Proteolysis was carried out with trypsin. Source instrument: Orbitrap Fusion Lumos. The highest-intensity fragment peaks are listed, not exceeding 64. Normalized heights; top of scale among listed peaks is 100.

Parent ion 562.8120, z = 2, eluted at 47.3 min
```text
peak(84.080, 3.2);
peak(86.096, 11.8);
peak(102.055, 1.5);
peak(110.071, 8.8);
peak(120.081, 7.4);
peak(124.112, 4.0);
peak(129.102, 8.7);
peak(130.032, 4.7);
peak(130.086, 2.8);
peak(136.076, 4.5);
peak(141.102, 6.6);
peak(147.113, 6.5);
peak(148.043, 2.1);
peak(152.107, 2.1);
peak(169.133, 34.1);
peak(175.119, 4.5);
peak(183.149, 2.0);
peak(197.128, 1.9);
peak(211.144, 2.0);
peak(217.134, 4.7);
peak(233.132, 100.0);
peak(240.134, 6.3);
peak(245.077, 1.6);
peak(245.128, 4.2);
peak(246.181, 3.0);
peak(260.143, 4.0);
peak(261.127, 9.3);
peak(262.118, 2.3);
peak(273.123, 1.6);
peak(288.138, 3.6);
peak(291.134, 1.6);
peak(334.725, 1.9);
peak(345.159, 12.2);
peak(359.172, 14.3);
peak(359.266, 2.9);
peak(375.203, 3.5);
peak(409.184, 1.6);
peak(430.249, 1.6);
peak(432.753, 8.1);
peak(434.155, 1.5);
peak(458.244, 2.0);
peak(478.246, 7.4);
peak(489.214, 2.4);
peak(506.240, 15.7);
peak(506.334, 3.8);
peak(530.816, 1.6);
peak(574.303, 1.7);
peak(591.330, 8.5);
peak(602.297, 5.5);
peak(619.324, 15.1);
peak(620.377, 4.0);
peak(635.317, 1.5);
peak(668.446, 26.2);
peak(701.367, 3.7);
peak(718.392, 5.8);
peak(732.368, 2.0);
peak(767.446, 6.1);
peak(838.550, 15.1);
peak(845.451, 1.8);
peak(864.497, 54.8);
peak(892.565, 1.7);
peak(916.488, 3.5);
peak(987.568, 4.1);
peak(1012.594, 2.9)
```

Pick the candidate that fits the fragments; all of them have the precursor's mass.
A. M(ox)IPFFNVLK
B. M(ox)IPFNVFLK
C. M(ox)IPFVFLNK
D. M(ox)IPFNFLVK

D, M(ox)IPFNFLVK. Count of matched b and y ions: 7 for A, 7 for B, 6 for C and 9 for D.

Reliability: 0.99
Fragment assignments:
84.080,Imm-K-NH3
86.096,Imm-L/I
120.081,Imm-F
129.102,y1-H2O
130.086,y1-NH3
147.113,y1
183.149,internal IP-CO
197.128,b2-CH4SO
211.144,internal IP
217.134,internal PF-CO
233.132,a2
245.128,internal PF
246.181,y2
261.127,b2
262.118,internal FN
359.172,internal PFN
359.266,y3
375.203,internal NFL
409.184,internal FNF
432.753,y7²⁺
506.240,internal PFNF
506.334,y4
530.816,precursor-CH4SO²⁺
619.324,internal PFNFL
620.377,y5
718.392,internal PFNFLV
767.446,y6
864.497,y7